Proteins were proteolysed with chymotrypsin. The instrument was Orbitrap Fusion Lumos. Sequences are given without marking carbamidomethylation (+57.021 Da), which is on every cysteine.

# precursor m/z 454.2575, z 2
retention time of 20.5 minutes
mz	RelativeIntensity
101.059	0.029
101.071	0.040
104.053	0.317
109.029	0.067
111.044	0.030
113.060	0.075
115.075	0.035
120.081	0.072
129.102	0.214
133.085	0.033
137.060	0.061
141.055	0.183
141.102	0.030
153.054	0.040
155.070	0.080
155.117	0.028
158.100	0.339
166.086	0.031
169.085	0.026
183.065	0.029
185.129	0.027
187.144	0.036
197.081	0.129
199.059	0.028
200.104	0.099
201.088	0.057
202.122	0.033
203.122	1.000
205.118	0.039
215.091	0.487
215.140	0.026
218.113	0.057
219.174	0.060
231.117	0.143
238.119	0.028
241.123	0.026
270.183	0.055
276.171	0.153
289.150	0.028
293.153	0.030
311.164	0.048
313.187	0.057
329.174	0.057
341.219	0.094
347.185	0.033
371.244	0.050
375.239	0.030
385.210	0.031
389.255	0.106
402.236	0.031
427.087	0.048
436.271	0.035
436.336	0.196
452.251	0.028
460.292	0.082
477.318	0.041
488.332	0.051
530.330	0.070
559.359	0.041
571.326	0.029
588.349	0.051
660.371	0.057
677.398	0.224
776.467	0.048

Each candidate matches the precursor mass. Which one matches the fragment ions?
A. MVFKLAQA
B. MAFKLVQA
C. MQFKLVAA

Candidate A.

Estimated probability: 0.99
Ion assignments: y2 at 218.113, y3 at 289.150, y4 at 402.236, y5 at 530.330, y6 at 677.398, y7 at 776.467, b2 at 231.117, y2-H2O at 200.104, y2-NH3 at 201.088, y4-NH3 at 385.210, y6-NH3 at 660.371, a2 at 203.122, int(LAQ) at 313.187, int(VFK) at 375.239, int(FKL) at 389.255, int(FKLA) at 460.292, imm. Q at 101.071, imm. M at 104.053, imm. F at 120.081